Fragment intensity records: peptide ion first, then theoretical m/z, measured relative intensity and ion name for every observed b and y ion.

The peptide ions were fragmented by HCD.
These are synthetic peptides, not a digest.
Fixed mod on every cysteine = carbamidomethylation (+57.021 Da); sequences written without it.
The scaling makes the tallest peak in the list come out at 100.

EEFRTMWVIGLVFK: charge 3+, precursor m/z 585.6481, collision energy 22
676.439 [100] <y6>
563.355 [89] <y5>
775.508 [41] <y7>
338.723 [29] <y6++>
961.587 [27] <y8>
748.926 [22] <y12++>
540.253 [22] <b8++>
980.429 [17] <b7>
490.718 [15] <b7++>
481.297 [14] <y8++>
388.257 [14] <y7++>
794.350 [11] <b6>
294.181 [6] <y2>
596.795 [5] <b9++>
506.334 [4] <y4>
675.392 [4] <y11++>
147.113 [3] <y1>

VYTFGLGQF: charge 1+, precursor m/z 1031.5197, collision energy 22
866.441 [100] <b8>
681.361 [86] <b6>
769.388 [72] <y7>
521.272 [63] <y5>
668.340 [59] <y6>
738.382 [39] <b7>
464.250 [18] <y4>
568.277 [18] <b5>
351.166 [9] <y3>
294.145 [8] <y2>
932.451 [6] <y8>
364.187 [6] <b3>
511.255 [4] <b4>
263.139 [2] <b2>

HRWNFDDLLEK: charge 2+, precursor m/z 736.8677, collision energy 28
971.412 [100] <b7>
542.752 [98] <b8++>
1197.580 [87] <b9>
147.113 [76] <y1>
617.350 [74] <y5>
486.210 [65] <b7++>
1084.496 [58] <b8>
1326.623 [48] <b10>
276.155 [46] <y2>
599.294 [43] <b9++>

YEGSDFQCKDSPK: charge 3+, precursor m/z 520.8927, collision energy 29
634.782 [100] <y11++>
699.304 [31] <y12++>
293.113 [14] <b2>
505.242 [14] <y8++>
734.350 [11] <y6>
331.198 [11] <y3>
244.166 [9] <y2>
562.756 [9] <y9++>
606.272 [9] <y10++>
862.409 [7] <y7>
1009.477 [4] <y8>
574.320 [4] <y5>
446.225 [3] <y4>
147.113 [2] <y1>
1124.504 [2] <y9>
431.708 [1] <y7++>
350.135 [1] <b3>
552.194 [1] <b5>
367.679 [1] <y6++>
287.663 [1] <y5++>

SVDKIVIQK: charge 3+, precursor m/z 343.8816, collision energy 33
275.171 [100] <y2>
388.255 [94] <y3>
147.113 [85] <y1>
487.324 [82] <y4>
600.408 [65] <y5>
187.108 [52] <b2>
543.314 [42] <b5>
302.135 [13] <b3>
430.230 [13] <b4>
728.503 [10] <y6>
364.755 [10] <y6++>
642.382 [8] <b6>
843.530 [7] <y7>
422.269 [6] <y7++>

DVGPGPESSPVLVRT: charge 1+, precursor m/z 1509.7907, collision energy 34
1394.764 [100] <y14>
858.504 [52] <y8>
684.440 [22] <y6>
771.472 [12] <y7>
1238.674 [10] <y12>
1390.733 [10] <b14>
1084.600 [9] <y10>
1295.695 [9] <y13>
826.358 [7] <b9>
488.319 [5] <y4>
375.235 [5] <y3>
276.167 [4] <y2>
652.294 [4] <b7>
1234.631 [4] <b13>
1135.563 [3] <b12>
1022.479 [3] <b11>
739.326 [3] <b8>
426.198 [3] <b5>
1141.621 [2] <y11>
272.124 [1] <b3>
587.388 [1] <y5>

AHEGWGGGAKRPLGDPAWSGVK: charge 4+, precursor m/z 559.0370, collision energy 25
675.682 [100] <y20+++>
497.248 [77] <b15+++>
209.103 [48] <b2>
632.667 [33] <y19+++>
744.404 [32] <y7>
553.278 [21] <b17+++>
554.276 [14] <b11++>
338.146 [14] <b3>
372.706 [14] <y7++>
147.113 [13] <y1>
576.314 [9] <y5>
551.634 [9] <y17+++>
663.322 [8] <b20+++>
532.627 [8] <y16+++>
829.413 [6] <b17++>
529.599 [6] <b16+++>
390.235 [6] <y4>
994.480 [6] <b20++>
696.345 [5] <b21+++>
613.660 [5] <y18+++>
798.436 [5] <y16++>
721.368 [4] <y21+++>
826.947 [4] <y17++>
615.304 [3] <b18+++>
705.896 [3] <y13++>
647.351 [3] <y6>
513.619 [3] <y15+++>
581.247 [3] <b5>
659.344 [3] <b13++>
644.315 [3] <b19+++>
303.203 [2] <y3>
430.219 [2] <y8++>
458.906 [2] <b14+++>

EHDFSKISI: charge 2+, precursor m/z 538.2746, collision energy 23
809.440 [100] <y7>
219.134 [89] <y2>
267.109 [79] <b2>
473.753 [50] <y8++>
472.727 [50] <b8++>
857.415 [39] <b7>
694.413 [33] <y6>
547.345 [27] <y5>
382.136 [22] <b3>
744.331 [20] <b6>
429.211 [13] <b7++>
132.102 [12] <y1>
944.447 [10] <b8>
332.218 [9] <y3>
460.313 [8] <y4>
616.236 [6] <b5>
110.071 [2] <imm H>